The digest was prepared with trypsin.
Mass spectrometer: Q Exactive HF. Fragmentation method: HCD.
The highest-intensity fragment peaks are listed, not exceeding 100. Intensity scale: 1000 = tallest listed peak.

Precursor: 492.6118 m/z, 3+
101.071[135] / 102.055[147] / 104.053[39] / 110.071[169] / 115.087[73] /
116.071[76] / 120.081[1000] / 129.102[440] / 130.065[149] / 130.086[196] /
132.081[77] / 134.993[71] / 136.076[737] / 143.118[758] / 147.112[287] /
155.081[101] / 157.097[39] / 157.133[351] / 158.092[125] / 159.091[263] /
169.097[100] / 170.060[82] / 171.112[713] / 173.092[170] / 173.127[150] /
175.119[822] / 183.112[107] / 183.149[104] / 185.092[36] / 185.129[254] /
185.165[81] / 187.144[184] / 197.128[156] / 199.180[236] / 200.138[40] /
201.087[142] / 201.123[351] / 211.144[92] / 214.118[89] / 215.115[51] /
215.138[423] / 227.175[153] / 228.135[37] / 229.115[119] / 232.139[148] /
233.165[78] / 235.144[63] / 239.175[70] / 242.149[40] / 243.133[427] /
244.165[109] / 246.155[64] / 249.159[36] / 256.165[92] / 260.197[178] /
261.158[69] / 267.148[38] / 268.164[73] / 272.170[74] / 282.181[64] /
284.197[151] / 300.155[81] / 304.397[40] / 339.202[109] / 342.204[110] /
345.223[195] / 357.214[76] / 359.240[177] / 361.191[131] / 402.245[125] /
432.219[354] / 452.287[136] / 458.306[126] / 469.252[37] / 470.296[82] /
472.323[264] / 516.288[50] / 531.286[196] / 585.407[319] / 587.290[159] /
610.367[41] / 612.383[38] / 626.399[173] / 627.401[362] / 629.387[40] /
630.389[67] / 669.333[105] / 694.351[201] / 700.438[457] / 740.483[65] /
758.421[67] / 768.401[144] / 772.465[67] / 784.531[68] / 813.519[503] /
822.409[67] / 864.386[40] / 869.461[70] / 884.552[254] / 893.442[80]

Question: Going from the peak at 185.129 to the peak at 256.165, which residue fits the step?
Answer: The gap equals 71.036 and corresponds to alanine (A), which has a residue mass of 71.037.

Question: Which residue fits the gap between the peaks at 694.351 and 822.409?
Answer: The two peaks differ by 128.058; this matches glutamine (Q), residue mass 128.059.

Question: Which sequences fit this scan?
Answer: IAAITLAQYVAADR
Conf.: highly likely

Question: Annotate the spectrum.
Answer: y(1) (175.119); y(4) (432.219); y(5) (531.286); y(6) (694.351); y(7) (822.409); y(8) (893.442); b(2) (185.129); b(3) (256.165); b(5) (470.296); y(1)-NH3 (158.092); b(5)-H2O (452.287); a(2) (157.133); internal-VAA (242.149); internal-AAIT (357.214); immonium Q (101.071); immonium Y (136.076)

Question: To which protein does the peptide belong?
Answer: ATP-dependent RNA helicase (PCOR1329_LOCUS46736, A0ABN9UAH9, Prorocentrum cordatum), residues 822 to 835.

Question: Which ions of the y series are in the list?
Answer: y1, y4, y5, y6, y7 and y8.

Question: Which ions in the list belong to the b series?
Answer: b2, b3 and b5.

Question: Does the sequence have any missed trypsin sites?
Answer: No.